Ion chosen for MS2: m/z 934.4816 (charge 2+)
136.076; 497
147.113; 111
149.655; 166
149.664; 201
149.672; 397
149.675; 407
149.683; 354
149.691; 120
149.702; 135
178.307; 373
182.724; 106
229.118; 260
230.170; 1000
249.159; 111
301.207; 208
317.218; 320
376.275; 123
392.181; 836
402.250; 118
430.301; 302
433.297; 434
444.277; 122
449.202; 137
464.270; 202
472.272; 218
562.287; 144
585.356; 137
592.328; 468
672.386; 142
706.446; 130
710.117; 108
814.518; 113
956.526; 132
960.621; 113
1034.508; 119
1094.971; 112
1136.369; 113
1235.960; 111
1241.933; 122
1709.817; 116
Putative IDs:
1. [TMT6plex]-AYQIEGGWDADGK[TMT6plex]	0.99
Modified residues: a TMT 6/10/11-plex tag on the N-terminus and a TMT 6/10/11-plex tag on K13
Chemical formula: C78[13C]8H128N18[15N]2O26
Theoretical neutral mass: 1866.9518 Da
Bonds covered: 6 of 12
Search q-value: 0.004
Protein match: Lactase/phlorizin hydrolase (Lct, F8VPT3)
Protein positions: 918-930
Species: Mus musculus
Observed mass: 1866.949 Da
Cleavage: one end was not made by the enzyme
Peak annotations: imm Y 136.076, whole tag 230.170, b1 301.207, y1 376.275, y2 433.297, b2 464.270, b3 592.328, y8 1034.508

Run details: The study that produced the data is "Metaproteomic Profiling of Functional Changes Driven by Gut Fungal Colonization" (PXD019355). Taxonomy: Mus musculus. The sample: material: jejunal tissue. The protease here was trypsin. Acquired on Orbitrap Fusion Lumos with HCD.